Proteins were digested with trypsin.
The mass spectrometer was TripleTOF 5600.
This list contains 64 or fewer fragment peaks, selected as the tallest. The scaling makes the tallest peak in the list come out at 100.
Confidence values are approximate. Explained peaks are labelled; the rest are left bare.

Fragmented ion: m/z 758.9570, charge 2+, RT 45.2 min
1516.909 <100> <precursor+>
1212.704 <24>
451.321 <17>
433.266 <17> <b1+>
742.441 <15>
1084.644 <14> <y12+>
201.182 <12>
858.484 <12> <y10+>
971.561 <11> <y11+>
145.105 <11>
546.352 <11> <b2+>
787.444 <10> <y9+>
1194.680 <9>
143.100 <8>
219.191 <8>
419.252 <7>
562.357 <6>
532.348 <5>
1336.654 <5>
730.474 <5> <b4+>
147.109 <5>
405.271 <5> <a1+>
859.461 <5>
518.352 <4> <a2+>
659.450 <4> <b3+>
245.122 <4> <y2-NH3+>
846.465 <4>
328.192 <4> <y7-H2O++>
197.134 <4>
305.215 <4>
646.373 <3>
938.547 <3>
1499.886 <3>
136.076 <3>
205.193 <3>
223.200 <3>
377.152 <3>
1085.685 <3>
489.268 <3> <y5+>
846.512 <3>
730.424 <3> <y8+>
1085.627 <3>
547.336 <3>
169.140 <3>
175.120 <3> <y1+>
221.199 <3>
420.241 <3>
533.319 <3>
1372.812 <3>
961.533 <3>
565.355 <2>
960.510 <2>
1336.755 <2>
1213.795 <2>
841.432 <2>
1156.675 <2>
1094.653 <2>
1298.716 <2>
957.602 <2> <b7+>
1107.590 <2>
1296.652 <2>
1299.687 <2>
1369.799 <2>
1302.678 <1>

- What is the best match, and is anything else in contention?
  (itraq8)-QLLAGGIAGAVSR (0.99)